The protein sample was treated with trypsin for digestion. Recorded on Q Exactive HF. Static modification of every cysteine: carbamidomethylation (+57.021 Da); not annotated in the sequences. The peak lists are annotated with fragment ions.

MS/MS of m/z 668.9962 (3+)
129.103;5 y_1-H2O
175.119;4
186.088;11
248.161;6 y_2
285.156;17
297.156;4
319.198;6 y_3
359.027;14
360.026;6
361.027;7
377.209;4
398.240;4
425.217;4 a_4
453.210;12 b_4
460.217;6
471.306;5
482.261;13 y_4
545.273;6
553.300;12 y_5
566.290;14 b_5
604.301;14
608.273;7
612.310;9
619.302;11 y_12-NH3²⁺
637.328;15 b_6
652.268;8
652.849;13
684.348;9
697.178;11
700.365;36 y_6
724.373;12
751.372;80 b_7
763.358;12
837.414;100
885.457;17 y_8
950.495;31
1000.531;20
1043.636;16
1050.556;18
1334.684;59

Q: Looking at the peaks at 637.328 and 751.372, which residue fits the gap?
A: The gap amounts to 114.044; the matching residue is asparagine (N) at residue mass 114.043.

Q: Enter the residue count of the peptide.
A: 19 amino acid residues.

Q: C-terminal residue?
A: K (lysine).

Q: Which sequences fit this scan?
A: LSDHLANPGTNNAFAYATK - 99%

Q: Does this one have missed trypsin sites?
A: Missed sites: 0.

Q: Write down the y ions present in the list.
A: y2, y3, y4, y5, y6 and y8.

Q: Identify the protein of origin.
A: Chlorophyll a-b binding protein, chloroplastic (LhcII-4, Q93VE0), residues 234 to 252.

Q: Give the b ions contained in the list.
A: b4, b5, b6 and b7.